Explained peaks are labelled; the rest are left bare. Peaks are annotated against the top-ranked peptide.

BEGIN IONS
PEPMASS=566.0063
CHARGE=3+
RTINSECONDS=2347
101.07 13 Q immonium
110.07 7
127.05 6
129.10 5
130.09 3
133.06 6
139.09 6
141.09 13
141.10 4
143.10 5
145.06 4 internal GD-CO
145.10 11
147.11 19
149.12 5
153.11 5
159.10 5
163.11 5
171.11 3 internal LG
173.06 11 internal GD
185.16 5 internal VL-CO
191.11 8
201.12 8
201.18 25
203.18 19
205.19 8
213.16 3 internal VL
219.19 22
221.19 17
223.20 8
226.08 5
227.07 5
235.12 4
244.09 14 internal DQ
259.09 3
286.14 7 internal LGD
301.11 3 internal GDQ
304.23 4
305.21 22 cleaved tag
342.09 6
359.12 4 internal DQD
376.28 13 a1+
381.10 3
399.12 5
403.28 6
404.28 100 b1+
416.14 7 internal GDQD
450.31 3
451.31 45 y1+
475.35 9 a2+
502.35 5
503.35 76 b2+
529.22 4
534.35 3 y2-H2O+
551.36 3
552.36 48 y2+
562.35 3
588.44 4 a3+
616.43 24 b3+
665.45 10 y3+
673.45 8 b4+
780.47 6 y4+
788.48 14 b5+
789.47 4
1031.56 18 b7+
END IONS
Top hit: [+304.2054]-VVLGDQDLTK[+304.2054]
Estimated confidence: almost certain
Mods: an iTRAQ 8-plex tag on the N-terminus and an iTRAQ 8-plex tag on K10; Chemical formula: C61[13C]14H130N18[15N]2O23; Calculated mass: 1695.0028 Da; Precursor error: -3.4 ppm; Intensity explained: 63%; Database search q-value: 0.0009; Measured neutral mass: 1694.997 Da; Order taken from the database: none

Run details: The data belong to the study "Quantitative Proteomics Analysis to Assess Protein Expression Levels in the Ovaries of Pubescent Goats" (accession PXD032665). The origin of the sample is Capra hircus. Proteins were cut into peptides with trypsin. Analysis was carried out on Q Exactive HF.